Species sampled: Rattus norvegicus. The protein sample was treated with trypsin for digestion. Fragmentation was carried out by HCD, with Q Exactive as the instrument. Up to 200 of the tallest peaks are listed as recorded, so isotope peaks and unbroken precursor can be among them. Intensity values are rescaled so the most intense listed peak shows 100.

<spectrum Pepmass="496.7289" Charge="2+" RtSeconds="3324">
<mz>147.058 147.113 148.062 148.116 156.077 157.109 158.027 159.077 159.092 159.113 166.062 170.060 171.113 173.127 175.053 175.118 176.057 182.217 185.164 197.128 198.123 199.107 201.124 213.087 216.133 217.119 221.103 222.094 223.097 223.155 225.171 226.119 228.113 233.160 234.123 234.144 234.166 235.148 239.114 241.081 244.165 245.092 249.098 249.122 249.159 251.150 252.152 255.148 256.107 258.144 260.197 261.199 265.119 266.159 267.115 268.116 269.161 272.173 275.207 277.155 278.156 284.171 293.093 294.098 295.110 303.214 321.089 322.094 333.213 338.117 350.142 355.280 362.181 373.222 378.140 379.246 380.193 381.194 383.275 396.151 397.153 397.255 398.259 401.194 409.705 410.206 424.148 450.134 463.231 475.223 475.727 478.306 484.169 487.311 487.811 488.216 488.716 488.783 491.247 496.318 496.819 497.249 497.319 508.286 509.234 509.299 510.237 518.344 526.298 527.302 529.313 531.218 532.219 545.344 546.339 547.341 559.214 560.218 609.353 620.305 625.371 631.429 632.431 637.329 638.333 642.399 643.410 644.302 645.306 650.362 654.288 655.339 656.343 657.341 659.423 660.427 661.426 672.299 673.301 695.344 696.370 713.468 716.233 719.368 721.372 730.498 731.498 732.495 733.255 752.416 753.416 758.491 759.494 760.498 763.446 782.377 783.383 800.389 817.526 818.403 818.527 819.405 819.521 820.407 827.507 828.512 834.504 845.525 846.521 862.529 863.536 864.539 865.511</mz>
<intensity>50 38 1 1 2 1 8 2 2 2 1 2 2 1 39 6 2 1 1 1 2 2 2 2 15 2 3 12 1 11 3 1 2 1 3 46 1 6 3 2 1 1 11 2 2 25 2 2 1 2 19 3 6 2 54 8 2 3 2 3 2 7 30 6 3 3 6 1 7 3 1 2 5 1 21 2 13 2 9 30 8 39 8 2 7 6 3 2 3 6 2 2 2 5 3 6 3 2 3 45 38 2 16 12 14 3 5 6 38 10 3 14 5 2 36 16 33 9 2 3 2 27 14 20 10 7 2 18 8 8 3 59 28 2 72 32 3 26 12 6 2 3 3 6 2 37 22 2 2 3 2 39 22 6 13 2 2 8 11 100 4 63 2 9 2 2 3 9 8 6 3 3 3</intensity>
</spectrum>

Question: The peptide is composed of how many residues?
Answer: It has 7 residues.

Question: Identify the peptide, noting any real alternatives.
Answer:
  [Carbamyl]-MYEEHLK: 0.85
  something unlisted: 0.15

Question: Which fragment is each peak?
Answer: 147.058 [a1], 147.113 [y1], 148.062 [a1 isotope], 148.116 [y1 isotope], 175.053 [b1], 176.057 [b1 isotope], 260.197 [y2], 261.199 [y2 isotope], 338.117 [b2], 362.181 [internal EHL-H2O], 378.140 [internal EEH-H2O], 379.246 [y3-H2O], 380.193 [internal EHL], 381.194 [internal EHL isotope], 396.151 [internal EEH], 397.153 [internal EEH isotope], 397.255 [y3], 398.259 [y3 isotope], 401.194 [y6-NH3++], 409.705 [y6++], 410.206 [y6++ isotope], 488.216 [precursor-NH3++], 488.716 [precursor-NH3++ isotope], 508.286 [y4-H2O], 509.234 [internal EEHL], 510.237 [internal EEHL isotope], 526.298 [y4], 527.302 [y4 isotope], 559.214 [internal YEEH], 560.218 [internal YEEH isotope], 637.329 [y5-H2O], 638.333 [y5-H2O isotope], 655.339 [y5], 656.343 [y5 isotope], 657.341 [y5 2nd isotope], 733.255 [b5], 800.389 [y6-H2O], 818.403 [y6], 819.405 [y6 isotope], 820.407 [y6 2nd isotope]

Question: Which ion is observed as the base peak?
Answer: Identity of m/z 818.403: y6 - the last 6 residues (YEEHLK), charge 1+.

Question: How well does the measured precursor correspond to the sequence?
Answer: -0.1 ppm, based on a calculated m/z of 496.7289.

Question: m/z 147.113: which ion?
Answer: You are looking at y1 at m/z 147.113, which corresponds to the last residue (K), charge 1+.

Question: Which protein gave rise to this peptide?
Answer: Enhancer of rudimentary homolog (Erhl1, D4A5C2), residues 68 to 74 (shared; other genes: 1).